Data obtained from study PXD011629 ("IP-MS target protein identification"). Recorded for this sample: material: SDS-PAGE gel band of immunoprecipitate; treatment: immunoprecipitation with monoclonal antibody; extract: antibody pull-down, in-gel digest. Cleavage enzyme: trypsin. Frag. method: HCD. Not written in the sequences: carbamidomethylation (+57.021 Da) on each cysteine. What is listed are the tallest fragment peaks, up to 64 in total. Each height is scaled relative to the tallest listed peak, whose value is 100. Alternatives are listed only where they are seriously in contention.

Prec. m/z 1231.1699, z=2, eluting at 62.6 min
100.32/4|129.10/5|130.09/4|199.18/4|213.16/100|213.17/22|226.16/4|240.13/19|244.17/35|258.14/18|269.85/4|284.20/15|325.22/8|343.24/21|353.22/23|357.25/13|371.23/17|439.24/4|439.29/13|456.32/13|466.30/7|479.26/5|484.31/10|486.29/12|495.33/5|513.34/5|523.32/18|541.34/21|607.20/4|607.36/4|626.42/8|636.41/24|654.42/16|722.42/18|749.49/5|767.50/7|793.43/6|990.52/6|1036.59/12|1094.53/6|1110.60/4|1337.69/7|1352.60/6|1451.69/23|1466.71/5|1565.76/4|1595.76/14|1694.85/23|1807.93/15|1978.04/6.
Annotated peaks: 244.17 [y2] | 357.25 [y3] | 486.29 [y4] | 722.42 [y6] | 1036.59 [y8] | 1337.69 [y11] | 1466.71 [y12] | 1595.76 [y13] | 1694.85 [y14] | 1807.93 [y15] | 1978.04 [y17] | 258.14 [b3] | 371.23 [b4] | 484.31 [b5] | 541.34 [b6] | 654.42 [b7] | 767.50 [b8] | 129.10 [y1-H2O] | 130.09 [y1-NH3] | 226.16 [y2-H2O] | 240.13 [b3-H2O] | 353.22 [b4-H2O] | 466.30 [b5-H2O] | 523.32 [b6-H2O] | 636.41 [b7-H2O] | 749.49 [b8-H2O] | 343.24 [a4] | 456.32 [a5] | 513.34 [a6] | 626.42 [a7] | 213.16 [int IV] | 284.20 [int LIG] | 479.26 [int HVEI]
Rank 1: LGSLIGLIVEEGEDWKHVEIPK
Conf.: 0.99
Also possible: nothing close
Mods: none; Mass error: -0.5 ppm; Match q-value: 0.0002; Source protein: Pyruvate dehydrogenase protein X component, mitochondrial (PDHX, O00330); Protein's organism: Homo sapiens; Observed mass: 2460.325 Da